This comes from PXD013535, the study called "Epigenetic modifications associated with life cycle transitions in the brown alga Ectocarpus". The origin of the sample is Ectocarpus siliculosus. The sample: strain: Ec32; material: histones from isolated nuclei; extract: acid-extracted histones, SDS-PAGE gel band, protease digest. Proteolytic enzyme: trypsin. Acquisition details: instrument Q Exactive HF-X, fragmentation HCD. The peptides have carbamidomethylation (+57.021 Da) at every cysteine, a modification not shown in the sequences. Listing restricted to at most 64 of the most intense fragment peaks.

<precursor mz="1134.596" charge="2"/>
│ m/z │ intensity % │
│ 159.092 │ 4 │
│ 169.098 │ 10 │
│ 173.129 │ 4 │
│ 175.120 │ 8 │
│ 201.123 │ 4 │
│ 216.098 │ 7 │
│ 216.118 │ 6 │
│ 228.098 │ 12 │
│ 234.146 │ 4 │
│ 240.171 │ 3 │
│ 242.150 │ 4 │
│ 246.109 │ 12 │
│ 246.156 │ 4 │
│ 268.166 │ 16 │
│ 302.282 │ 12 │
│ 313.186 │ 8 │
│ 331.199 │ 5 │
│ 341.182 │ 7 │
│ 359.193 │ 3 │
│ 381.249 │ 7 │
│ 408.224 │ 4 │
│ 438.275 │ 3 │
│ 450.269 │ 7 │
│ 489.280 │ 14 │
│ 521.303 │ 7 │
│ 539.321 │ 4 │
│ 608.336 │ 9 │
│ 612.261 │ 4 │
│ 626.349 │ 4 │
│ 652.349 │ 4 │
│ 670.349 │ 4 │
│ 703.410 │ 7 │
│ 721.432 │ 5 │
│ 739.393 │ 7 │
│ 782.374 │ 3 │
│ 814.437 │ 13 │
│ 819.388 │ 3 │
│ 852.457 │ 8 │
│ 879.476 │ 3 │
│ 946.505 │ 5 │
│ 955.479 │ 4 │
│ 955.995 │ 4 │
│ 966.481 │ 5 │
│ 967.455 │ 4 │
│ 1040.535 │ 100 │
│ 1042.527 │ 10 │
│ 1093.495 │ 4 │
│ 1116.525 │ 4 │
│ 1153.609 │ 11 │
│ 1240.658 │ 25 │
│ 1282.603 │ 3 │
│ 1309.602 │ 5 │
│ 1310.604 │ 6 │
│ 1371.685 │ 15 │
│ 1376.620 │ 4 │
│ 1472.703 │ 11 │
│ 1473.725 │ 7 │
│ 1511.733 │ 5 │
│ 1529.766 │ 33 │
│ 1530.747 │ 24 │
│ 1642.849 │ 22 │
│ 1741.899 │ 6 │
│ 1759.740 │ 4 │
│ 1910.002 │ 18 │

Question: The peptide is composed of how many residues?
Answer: Residues: 23.

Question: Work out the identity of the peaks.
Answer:
- 175.120: y1 +R
- 246.156: y2 +A
- 489.280: y5 +TAA
- 814.437: y8 +PLD
- 1040.535: y10 +PE
- 1153.609: y11 +I
- 1240.658: y12 +S
- 1371.685: y13 +M
- 1529.766: y15 +GT
- 1642.849: y16 +L
- 1741.899: y17 +V
- 1910.002: y19 +PA
- 246.109: b3 +SAS
- 359.193: b4 +I
- 626.349: b7 +PAV
- 1511.733: y15-H2O
- 946.505: y19-H2O 2+
- 228.098: b3-H2O
- 341.182: b4-H2O
- 608.336: b7-H2O
- 721.432: b8-H2O
- 331.199: a4
- 169.098: int(PA)
- 173.129: int(SI-CO)
- 201.123: int(SI)
- 268.166: int(PAV)
- 381.249: int(IPAV)
- 438.275: int(PAVLG)
- 539.321: int(PAVLGT)

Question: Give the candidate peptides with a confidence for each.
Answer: SASIPAVLGTMSIPEPLDTAAAR
Estimated confidence: near certain

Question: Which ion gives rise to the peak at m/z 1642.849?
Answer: It is y16 at m/z 1642.849: the last 16 residues (LGTMSIPEPLDTAAAR), charge 1+.

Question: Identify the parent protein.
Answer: NADP-dependent oxidoreductase domain-containing protein (Esi_0341_0018, D7FYC6), residues 24 to 46.

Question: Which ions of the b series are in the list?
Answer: b3, b4 and b7.

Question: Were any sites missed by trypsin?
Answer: No site was missed.